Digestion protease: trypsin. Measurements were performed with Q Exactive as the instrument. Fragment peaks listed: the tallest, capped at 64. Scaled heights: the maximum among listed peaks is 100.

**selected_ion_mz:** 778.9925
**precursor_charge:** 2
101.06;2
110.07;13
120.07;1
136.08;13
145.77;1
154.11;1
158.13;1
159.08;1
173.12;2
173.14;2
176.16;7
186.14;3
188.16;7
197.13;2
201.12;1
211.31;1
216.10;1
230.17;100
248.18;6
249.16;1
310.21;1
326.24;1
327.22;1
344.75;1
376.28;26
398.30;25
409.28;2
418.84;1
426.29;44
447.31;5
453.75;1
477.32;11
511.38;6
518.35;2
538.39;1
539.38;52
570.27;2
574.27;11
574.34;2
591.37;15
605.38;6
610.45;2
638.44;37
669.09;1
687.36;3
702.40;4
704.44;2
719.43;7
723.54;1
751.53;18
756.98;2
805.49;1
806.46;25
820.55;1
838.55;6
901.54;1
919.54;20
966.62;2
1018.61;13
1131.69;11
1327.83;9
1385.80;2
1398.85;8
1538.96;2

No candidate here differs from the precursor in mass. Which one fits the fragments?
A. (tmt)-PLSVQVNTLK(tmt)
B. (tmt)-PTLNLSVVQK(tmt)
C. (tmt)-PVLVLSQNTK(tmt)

C, peptide (tmt)-PVLVLSQNTK(tmt). b and y ions matched to peaks: 3 for A, 2 for B and 15 for C.

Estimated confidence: secure
Peaks accounted for: 201.12 internal-LS; 216.10 internal-SQ; 230.17 tag ion; 326.24 internal-LVL; 327.22 b1; 376.28 y1; 398.30 a2; 426.29 b2; 477.32 y2; 511.38 a3; 539.38 b3; 574.34 y3-NH3; 591.37 y3; 610.45 a4; 638.44 b4; 702.40 y4-NH3; 719.43 y4; 723.54 a5; 751.53 b5; 806.46 y5; 820.55 b6-H2O; 838.55 b6; 901.54 y6-H2O; 919.54 y6; 966.62 b7; 1018.61 y7; 1131.69 y8